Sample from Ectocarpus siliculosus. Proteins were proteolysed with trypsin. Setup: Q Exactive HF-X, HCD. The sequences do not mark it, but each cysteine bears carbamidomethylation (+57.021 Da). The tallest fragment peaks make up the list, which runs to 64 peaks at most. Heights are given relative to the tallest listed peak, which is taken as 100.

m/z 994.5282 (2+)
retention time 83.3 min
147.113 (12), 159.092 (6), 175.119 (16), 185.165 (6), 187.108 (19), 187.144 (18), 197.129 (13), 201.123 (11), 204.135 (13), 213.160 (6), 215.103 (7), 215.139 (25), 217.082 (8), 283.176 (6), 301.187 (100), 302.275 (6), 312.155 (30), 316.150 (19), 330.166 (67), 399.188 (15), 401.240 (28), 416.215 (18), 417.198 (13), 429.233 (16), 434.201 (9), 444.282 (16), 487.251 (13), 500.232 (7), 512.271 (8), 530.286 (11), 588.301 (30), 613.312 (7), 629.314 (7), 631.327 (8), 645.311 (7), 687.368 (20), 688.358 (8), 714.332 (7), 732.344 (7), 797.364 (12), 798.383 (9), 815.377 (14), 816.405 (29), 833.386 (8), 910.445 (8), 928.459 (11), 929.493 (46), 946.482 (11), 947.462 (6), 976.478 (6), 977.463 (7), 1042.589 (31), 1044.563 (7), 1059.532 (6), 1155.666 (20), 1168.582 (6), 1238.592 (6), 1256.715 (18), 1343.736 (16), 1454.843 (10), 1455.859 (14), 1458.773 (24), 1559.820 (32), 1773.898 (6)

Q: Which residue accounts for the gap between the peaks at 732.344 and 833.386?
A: The gap amounts to 101.042; the matching residue is threonine (T) at residue mass 101.048.

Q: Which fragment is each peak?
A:
301.19 y3
330.17 b3
929.49 y9
1559.82 y15
1042.59 y10
588.30 y6
312.16 b3-H2O
816.41 y8
401.24 a4
215.14 b2
1458.77 y14
687.37 y7
1155.67 y11
187.11 y2-NH3
316.15 internal TDV
187.14 a2
416.22 y4
1256.72 y12
1343.74 y13
429.23 b4
399.19 y4-NH3
815.38 b8-H2O
487.25 y5
204.14 y2
417.20 internal TDVT
197.13 b2-H2O
147.11 y1
530.29 b5
928.46 b9-H2O
201.12 internal VT
946.48 b9
833.39 b8
512.27 b5-H2O
217.08 internal TD
732.34 b7
215.10 internal DV
714.33 b7-H2O
645.31 b6
1773.90 y17
283.18 y3-H2O

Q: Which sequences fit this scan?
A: ITDVTDSTLILEVTADPGK [99%]

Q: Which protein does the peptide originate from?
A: Acetolactate synthase small subunit (ilvH, D1J7C0), residues 115 to 133.